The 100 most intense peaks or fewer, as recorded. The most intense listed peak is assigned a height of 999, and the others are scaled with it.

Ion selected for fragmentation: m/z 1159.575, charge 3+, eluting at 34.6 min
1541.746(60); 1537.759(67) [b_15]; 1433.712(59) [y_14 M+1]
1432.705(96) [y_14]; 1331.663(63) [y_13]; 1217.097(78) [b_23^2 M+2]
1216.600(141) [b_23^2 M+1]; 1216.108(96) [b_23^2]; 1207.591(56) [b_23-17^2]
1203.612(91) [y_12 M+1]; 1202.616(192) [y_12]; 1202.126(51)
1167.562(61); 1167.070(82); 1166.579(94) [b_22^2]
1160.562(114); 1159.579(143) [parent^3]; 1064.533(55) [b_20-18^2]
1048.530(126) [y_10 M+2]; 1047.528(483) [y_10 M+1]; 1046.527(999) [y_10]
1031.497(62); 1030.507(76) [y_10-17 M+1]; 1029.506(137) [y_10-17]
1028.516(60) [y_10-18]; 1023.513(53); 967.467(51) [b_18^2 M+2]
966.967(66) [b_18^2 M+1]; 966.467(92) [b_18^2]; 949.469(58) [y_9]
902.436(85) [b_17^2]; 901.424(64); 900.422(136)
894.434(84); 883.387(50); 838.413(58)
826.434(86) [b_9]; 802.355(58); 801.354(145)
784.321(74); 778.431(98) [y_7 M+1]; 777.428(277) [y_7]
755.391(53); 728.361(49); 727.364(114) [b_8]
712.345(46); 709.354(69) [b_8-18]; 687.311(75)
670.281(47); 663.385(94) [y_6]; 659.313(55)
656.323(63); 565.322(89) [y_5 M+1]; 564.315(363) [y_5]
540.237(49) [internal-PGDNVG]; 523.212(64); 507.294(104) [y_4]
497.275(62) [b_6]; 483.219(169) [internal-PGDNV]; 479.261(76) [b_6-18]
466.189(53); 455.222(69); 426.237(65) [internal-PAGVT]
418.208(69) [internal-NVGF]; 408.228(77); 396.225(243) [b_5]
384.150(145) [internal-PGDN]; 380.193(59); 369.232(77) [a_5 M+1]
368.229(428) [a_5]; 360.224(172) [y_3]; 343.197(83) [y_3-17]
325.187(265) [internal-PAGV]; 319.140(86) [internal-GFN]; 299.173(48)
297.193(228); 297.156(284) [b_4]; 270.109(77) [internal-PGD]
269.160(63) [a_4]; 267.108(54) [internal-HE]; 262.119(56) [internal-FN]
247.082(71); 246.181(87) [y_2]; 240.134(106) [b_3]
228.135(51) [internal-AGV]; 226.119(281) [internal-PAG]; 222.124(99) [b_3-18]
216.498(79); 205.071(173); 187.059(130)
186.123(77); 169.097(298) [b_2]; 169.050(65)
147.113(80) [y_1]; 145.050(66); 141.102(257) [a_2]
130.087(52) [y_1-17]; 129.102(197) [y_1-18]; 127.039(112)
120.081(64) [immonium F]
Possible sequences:
* APAGVTTEVKSVEMHHEQLTEGVPGDNVGFNVK (99%)
Modified residues: none
Formula: C150H238N42O51S
Explained intensity: 75%
Cleavages seen: 23 of 32
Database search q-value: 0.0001
Observed mass: 3475.703 Da

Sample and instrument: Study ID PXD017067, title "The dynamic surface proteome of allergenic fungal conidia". Sample details: organism: Alternaria alternata; material: resting conidia. Protein cleavage by trypsin. Acquisition instrument: Q Exactive.